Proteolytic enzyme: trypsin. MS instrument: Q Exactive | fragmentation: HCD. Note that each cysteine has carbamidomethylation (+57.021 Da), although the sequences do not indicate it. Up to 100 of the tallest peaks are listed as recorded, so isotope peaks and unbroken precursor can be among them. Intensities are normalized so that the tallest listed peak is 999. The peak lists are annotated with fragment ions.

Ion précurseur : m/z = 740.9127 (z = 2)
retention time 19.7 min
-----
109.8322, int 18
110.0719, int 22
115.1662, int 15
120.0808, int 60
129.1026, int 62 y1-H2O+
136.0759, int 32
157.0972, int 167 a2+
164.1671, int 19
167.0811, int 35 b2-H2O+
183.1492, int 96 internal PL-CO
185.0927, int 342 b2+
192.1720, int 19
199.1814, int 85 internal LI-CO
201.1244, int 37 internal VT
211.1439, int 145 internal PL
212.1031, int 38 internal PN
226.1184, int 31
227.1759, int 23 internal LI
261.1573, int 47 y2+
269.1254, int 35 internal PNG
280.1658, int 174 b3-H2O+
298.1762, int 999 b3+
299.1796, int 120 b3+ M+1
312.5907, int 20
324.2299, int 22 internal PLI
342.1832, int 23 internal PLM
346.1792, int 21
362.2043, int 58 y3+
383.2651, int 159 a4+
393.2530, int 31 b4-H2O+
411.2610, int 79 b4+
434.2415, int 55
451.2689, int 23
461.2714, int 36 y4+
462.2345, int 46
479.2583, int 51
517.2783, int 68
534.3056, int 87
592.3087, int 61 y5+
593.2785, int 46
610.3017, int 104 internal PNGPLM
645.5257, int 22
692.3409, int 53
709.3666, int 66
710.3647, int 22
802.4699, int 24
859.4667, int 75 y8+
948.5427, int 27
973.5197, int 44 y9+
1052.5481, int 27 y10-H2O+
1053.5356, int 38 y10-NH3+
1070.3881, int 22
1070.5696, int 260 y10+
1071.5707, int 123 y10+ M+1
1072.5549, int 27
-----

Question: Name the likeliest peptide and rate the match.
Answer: SPLIPNGPLMVTNK
Est. probability: 99%